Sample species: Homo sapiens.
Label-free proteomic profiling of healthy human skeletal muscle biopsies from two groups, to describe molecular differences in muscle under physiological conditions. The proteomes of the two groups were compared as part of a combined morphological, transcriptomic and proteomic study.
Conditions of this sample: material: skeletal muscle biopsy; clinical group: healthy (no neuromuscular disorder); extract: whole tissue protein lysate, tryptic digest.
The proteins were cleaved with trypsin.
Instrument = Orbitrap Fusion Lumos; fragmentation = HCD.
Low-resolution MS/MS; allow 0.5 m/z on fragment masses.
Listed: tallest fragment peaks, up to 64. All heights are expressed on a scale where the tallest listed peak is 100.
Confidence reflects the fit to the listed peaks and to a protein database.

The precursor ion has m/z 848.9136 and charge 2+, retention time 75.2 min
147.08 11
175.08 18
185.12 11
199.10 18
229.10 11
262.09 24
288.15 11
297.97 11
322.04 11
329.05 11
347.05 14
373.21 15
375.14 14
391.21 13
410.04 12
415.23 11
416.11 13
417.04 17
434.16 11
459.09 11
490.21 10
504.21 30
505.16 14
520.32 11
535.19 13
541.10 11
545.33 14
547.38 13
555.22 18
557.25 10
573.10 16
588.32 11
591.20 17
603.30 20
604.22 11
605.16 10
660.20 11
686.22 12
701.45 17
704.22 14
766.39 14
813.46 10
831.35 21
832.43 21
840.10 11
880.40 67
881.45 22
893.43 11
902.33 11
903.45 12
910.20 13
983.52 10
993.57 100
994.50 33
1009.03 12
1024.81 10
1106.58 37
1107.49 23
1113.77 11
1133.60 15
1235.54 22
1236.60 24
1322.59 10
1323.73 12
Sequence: YD[-18.0106]GGSEIINYVLESR (fair, 80%)
Marked peaks:
- 993.57: y8
- 880.40: y7
- 1106.58: y9
- 994.50: y8 M+1
- 504.21: y4
- 262.09: y2
- 1107.49: y9 M+1
- 881.45: y7 M+1
- 1235.54: y10
- 603.30: y5
- 175.08: y1
- 591.20: b6
- 573.10: b6-H2O
- 766.39: y6
- 704.22: b7
- 347.05: a4
- 505.16: y4 M+1
- 375.14: b4
- 391.21: y3
- 686.22: b7-H2O
- 840.10: p-H2O^2
- 434.16: a5
- 1322.59: y11